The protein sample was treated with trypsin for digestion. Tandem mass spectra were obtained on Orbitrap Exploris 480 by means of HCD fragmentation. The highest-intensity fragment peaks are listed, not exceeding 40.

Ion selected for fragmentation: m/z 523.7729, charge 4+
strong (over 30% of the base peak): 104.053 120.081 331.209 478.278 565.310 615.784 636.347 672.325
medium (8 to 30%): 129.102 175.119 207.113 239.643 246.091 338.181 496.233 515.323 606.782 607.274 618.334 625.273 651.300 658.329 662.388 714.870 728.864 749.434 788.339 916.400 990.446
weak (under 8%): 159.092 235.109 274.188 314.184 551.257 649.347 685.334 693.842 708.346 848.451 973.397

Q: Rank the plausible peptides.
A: {"MNLHEYQGKEILASFGVR": 0.99}

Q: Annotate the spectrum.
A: y3 at 331.209, y5 at 565.310, y4 at 478.278, immonium F at 120.081, y6 at 636.347, b10(2+) at 615.784, b11(2+) at 672.325, immonium M at 104.053, int(SF-28) at 207.113, y1 at 175.119, b7 at 916.400, b10-18(2+) at 606.782, y4(2+) at 239.643, b5 at 625.273, y6-18 at 618.334, b2 at 246.091, y7 at 749.434, b6 at 788.339, b12(2+) at 728.864, b4 at 496.233, int(SF) at 235.109, y3-17 at 314.184, b9(2+) at 551.257, y2 at 274.188

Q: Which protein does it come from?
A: Succinate--CoA ligase [ADP-forming] subunit beta (sucC, F0RFX9, Cellulophaga lytica), residues 1 to 18.

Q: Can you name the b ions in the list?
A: b2, b4, b5, b6, b7, b9, b10, b11 and b12.

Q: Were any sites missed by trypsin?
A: Total missed: 1 (after K9).